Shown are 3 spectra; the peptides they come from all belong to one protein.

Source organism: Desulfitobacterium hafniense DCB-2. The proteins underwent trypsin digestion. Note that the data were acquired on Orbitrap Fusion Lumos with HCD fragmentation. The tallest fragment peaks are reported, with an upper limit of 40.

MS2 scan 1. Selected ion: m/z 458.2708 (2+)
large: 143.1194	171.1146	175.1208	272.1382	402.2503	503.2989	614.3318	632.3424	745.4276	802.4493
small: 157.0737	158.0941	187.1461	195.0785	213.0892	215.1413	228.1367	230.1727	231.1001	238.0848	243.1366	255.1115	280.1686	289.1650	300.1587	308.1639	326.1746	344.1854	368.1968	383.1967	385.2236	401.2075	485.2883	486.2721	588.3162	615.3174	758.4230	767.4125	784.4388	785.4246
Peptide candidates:
#1 LGIETLNR 99%
Interpreted peaks: 802.4493 (y7), 632.3424 (y5), 503.2989 (y4), 175.1208 (y1), 143.1194 (a2), 272.1382 (y2-17), 614.3318 (y5-18), 171.1146 (b2), 745.4276 (y6), 402.2503 (y3), 215.1413 (int TL), 289.1650 (y2), 213.0892 (int ET-18), 187.1461 (int TL-28), 385.2236 (y3-17), 784.4388 (y7-18), 243.1366 (int IE), 326.1746 (int IET-18), 158.0941 (y1-17), 486.2721 (y4-17), 785.4246 (y7-17), 231.1001 (int ET), 300.1587 (int GIE), 401.2075 (int GIET), 615.3174 (y5-17), 228.1367 (int LN), 344.1854 (int IET), 485.2883 (y4-18), 308.1639 (y5-17^2)

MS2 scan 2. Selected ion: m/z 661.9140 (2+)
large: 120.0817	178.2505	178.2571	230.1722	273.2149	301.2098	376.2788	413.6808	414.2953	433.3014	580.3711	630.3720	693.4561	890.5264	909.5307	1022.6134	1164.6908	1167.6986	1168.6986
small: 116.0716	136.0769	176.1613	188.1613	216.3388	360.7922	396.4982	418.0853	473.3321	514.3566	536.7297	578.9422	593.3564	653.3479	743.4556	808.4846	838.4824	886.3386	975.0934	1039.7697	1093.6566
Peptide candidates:
#1 (tmt)-ALTDIFGK(tmt) 99%
Interpreted peaks: 230.1722 (tag ion), 630.3720 (b4), 301.2098 (b1), 693.4561 (y4), 273.2149 (a1), 433.3014 (y2), 580.3711 (y3), 376.2788 (y1), 909.5307 (y6), 120.0817 (imm F), 1022.6134 (y7), 414.2953 (b2), 890.5264 (b6), 808.4846 (y5), 743.4556 (b5)

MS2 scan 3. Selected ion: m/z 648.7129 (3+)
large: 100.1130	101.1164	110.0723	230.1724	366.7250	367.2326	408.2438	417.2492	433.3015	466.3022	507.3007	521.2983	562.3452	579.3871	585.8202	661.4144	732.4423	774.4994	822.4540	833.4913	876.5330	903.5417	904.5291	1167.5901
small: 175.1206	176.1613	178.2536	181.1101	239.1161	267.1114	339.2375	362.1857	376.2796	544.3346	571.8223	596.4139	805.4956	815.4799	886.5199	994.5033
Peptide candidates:
#1 (tmt)-HVLH(ox)TAHELVEGK(tmt) 90%
Interpreted peaks: 110.0723 (imm H), 904.5291 (b6), 230.1724 (tag ion), 562.3452 (y3), 433.3015 (y2), 367.2326 (b1), 661.4144 (y4), 876.5330 (a6), 774.4994 (y5), 466.3022 (b2), 585.8202 (b8^2), 732.4423 (b4), 833.4913 (b5), 521.2983 (b7^2), 903.5417 (y6), 417.2492 (b5^2), 366.7250 (b4^2), 408.2438 (b5-18^2), 579.3871 (b3), 376.2796 (y1), 805.4956 (a5), 815.4799 (b5-18), 267.1114 (int HE), 886.5199 (b6-18), 339.2375 (a1), 544.3346 (y3-18), 239.1161 (int HE-28)

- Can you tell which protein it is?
  Carbon monoxide dehydrogenase (Dhaf_2798, B8FXA3).

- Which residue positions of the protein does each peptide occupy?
  HVLHTAHELVEGK (119-131), LGIETLNR (150-157), ALTDIFGK (432-439).

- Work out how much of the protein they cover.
  The covered part amounts to 29 of 672 residues (4%).